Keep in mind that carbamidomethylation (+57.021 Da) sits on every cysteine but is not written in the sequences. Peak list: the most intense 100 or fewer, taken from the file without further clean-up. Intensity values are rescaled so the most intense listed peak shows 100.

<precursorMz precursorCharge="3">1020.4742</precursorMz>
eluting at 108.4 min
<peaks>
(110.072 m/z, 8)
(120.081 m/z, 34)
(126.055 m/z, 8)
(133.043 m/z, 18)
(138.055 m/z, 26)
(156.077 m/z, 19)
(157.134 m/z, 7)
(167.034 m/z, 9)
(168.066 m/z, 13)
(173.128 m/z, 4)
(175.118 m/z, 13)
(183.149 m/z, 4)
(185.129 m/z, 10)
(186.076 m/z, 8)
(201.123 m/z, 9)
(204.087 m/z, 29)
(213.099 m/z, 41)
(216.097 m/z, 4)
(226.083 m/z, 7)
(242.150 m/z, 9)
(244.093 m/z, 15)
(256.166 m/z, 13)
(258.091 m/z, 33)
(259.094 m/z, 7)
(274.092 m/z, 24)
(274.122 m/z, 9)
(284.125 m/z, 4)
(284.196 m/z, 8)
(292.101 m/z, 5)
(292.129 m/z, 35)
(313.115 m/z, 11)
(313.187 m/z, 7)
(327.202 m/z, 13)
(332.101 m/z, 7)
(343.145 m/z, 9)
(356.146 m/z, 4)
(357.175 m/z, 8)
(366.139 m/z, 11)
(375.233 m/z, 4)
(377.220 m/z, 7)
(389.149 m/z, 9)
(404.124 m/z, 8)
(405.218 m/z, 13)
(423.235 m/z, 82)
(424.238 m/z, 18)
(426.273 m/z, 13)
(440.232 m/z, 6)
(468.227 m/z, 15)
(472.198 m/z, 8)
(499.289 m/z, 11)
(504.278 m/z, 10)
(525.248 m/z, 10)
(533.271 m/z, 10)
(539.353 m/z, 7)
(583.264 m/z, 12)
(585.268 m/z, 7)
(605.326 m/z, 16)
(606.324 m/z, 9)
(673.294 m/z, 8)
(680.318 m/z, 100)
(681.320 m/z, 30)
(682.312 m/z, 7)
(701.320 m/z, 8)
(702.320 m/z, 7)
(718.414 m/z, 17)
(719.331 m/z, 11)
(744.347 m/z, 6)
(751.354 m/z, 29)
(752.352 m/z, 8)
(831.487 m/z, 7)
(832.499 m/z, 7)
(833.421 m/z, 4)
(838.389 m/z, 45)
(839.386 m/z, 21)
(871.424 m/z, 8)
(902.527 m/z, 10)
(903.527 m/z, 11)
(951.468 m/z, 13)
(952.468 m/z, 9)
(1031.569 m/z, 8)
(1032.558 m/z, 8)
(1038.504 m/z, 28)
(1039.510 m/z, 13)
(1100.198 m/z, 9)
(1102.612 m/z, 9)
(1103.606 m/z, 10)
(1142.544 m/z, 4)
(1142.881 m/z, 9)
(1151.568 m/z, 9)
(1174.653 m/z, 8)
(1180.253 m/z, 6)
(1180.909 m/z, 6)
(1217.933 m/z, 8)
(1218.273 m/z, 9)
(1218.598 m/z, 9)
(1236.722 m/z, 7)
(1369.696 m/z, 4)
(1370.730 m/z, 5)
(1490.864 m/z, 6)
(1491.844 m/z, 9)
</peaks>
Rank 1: SGFIQDALGNCIDINECLSISAPCPIGH with an M+1 precursor (prob. 0.90)
Modified residues: only the fixed ones
Molecular formula: C129H204N36O44S3
Monoisotopic mass: 3057.3994 Da
Share of listed intensity explained: 60%
Bonds covered: 14 of 27
From protein: Fibulin-1 (FBLN1, P23142)
Organism: Homo sapiens
Stretches of unproven order: S1-F3, D6-A7, L8-C17, P25-I26
Interpreted peaks: 110.072 [imm. H], 120.081 [imm. F], 133.043 [imm. C(cam)], 156.077 [y1+], 157.134 [internal-AL-CO], 173.128 [internal-LS-CO], 185.129 [internal-AL], 201.123 [internal-LS], 213.099 [y2+], 216.097 [internal-QD-CO], 242.150 [internal-IQ], 244.093 [internal-QD], 258.091 [internal-PC], 259.094 [internal-PC isotope], 274.122 [b3-H2O+], 292.129 [b3+], 332.101 [internal-GNC], 357.175 [internal-IQD], 377.220 [a4+], 389.149 [internal-CID], 404.124 [internal-NEC], 405.218 [b4+], 423.235 [y4+], 424.238 [y4+ isotope], 468.227 [internal-PCPI], 525.248 [internal-PCPIG], 533.271 [b5+], 583.264 [y5+], 680.318 [y6+], 681.320 [y6+ isotope], 701.320 [b7-H2O+], 702.320 [b7-H2O+ isotope], 719.331 [b7+], 751.354 [y7+], 752.352 [y7+ isotope], 838.389 [y8+], 839.386 [y8+ isotope], 871.424 [b9-H2O+], 951.468 [y9+], 952.468 [y9+ isotope], 1038.504 [y10+], 1039.510 [y10+ isotope], 1151.568 [y11+]

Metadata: Taxon: Homo sapiens. Label-free quantitative proteomics of cerebrospinal fluid from patients with neuronopathic (type 3) Gaucher disease compared with age-matched controls, to find markers of brain pathology. Each subject's CSF was injected in technical triplicate. How were the ions fragmented? By HCD.